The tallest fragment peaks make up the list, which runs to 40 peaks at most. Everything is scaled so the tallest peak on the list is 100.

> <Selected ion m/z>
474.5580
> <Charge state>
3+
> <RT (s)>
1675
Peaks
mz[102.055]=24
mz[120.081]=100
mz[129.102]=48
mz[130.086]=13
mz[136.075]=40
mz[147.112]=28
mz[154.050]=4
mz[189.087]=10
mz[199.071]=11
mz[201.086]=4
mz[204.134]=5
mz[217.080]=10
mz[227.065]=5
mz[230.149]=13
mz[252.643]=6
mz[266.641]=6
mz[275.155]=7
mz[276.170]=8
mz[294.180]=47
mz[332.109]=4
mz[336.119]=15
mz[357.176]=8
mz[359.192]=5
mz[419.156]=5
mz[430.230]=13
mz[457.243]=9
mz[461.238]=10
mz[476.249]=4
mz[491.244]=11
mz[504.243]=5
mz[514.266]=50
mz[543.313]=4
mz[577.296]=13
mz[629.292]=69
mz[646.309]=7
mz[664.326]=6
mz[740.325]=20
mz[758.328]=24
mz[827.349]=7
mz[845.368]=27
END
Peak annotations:
| m/z | ion |
|---|---|
| 147.11 | y(1) |
| 294.18 | y(2) |
| 457.24 | y(3) |
| 514.27 | y(4) |
| 629.29 | y(5) |
| 758.33 | y(6) |
| 845.37 | y(7) |
| 230.15 | b(2) |
| 359.19 | b(3) |
| 430.23 | b(4) |
| 577.30 | b(5) |
| 664.33 | b(6) |
| 129.10 | y(1)-18 |
| 130.09 | y(1)-17 |
| 276.17 | y(2)-18 |
| 740.33 | y(6)-18 |
| 827.35 | y(7)-18 |
| 189.09 | int. SE-28 |
| 199.07 | int. SE-18 |
| 201.09 | int. EA |
| 217.08 | int. SE |
| 332.11 | int. SED |
| 336.12 | int. DGY |
| 476.25 | int. KEAF |
| 102.06 | imm(E) |
| 120.08 | imm(F) |
| 136.08 | imm(Y) |
Hits:
  TKEAFSEDGYFK (99%)
Mods: none; Elemental formula: C65H92N14O22; Calculated monoisotopic mass: 1420.6511 Da; Precursor error: +0.8 ppm; Explained intensity: 88%; Bond coverage: 10 of 11; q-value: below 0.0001; Source protein: Phenylacetyl-CoA ligase (SMACR_04571, A0A8S9A748); Position in protein: 409-420; Order not shown by the fragments: T1-K2

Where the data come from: This one is from Sordaria macrospora. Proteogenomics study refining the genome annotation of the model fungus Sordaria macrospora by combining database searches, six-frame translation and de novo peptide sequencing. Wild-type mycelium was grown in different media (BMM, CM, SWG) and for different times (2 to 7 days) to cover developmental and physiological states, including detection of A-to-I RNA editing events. Experimental condition: strain: R19027 (wild type); genotype: wild type; genome: PRJNA391581; material: mycelium; time: 7 days; medium: BMM liquid medium; method: trypsin digestion, pH 8. Cleaved with trypsin.